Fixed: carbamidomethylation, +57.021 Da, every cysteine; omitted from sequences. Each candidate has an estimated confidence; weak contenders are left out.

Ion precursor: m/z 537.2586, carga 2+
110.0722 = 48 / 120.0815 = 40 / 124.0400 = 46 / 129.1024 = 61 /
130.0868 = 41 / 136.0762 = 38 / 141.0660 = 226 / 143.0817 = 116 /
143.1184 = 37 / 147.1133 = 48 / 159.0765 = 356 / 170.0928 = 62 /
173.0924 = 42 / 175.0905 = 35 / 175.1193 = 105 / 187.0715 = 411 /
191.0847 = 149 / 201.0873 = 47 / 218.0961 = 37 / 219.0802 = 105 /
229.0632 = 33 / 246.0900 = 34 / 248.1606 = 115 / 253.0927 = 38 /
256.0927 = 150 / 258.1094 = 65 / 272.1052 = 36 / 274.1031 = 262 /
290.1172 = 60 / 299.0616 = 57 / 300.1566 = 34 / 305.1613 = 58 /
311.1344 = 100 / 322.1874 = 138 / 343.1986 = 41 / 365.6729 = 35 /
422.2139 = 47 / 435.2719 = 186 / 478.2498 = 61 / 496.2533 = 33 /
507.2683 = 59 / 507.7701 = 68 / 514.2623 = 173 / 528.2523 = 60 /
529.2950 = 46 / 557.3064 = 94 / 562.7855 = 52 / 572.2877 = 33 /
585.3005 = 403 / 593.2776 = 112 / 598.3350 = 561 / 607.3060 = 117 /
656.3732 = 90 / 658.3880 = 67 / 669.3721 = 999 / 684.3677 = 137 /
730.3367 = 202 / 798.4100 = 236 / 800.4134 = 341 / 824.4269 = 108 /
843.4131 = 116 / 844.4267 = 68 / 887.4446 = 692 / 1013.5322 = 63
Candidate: GESMAYLFR - 99%
Formula: C48H72N12O14S | Monoisotopic mass: 1072.5012 Da | Precursor error: +1.4 ppm | Intensity explained: 56% | Bond coverage: 7 of 8 | Species: Homo sapiens | Neutral mass: 1072.503 Da | Residues whose order the peaks leave open: G1-E2
Peak annotations: y1 (175.1193) | y2 (322.1874) | y3 (435.2719) | y4 (598.3350) | y5 (669.3721) | y6 (800.4134) | y7 (887.4446) | b2 (187.0715) | b3 (274.1031) | y2-NH3 (305.1613) | b3-H2O (256.0927) | a2 (159.0765) | prec-H2O²⁺ (528.2523) | internal SM-CO (191.0847) | internal SM (219.0802) | internal SMA-H2O (272.1052) | internal SMA (290.1172) | immonium F (120.0815) | immonium Y (136.0762)

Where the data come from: The material is from Homo sapiens. Ions fragmented via HCD.